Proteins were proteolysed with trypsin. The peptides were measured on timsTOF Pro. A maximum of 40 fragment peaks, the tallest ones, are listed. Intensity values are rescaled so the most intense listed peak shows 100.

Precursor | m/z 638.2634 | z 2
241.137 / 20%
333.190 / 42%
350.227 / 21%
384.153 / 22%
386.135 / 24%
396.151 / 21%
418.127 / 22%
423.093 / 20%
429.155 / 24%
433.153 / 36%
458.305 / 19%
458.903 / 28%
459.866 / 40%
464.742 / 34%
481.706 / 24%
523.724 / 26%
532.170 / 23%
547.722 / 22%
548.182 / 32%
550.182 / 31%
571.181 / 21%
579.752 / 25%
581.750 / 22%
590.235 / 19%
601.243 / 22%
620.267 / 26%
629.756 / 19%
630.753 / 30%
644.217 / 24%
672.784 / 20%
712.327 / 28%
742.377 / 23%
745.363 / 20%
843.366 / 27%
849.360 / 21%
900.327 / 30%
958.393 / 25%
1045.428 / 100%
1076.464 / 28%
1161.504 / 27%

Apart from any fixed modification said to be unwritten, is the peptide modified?
Modifications to report: none.

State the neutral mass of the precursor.
1274.512 Da. Working: subtract the proton mass 1.00728 from the m/z, then multiply by 2.

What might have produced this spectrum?
TESDMDTYWK
Chance of being right: 0.99

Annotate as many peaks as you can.
333.19 is y2+, 712.33 is y5+, 843.37 is y6+, 958.39 is y7+, 1045.43 is y8+, 433.15 is b4+

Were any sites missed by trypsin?
No missed cleavages.

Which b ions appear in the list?
b4.